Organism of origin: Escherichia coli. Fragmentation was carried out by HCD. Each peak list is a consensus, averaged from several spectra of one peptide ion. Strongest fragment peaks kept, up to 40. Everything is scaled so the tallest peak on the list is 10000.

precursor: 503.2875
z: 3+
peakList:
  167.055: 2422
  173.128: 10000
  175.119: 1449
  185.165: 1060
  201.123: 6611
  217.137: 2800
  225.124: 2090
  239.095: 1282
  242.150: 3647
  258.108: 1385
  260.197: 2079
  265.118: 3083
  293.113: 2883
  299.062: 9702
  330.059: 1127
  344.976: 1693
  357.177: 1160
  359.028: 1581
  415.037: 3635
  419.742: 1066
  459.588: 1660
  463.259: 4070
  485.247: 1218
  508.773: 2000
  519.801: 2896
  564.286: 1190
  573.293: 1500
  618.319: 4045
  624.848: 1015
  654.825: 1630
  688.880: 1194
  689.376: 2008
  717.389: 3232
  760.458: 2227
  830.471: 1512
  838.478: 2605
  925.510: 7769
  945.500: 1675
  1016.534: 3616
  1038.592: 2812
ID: IQEVISGGHDLVLK [90%]
PTMs: none | Theoretical neutral mass: 1506.8406 Da | Protein: Universal stress protein E (uspE, P0AAC0) | Location: 101-114 | Organism: Escherichia coli
Interpreted peaks:
b_2-NH3	225.124
b_2	242.150
y_2	260.197
internal-QEV	357.177
y_8^2	419.742
y_9^2	463.259
y_10^2	519.801
y_13-H2O^2	688.880
y_13-NH3^2	689.376
y_8	838.478
y_9	925.510
y_10	1038.592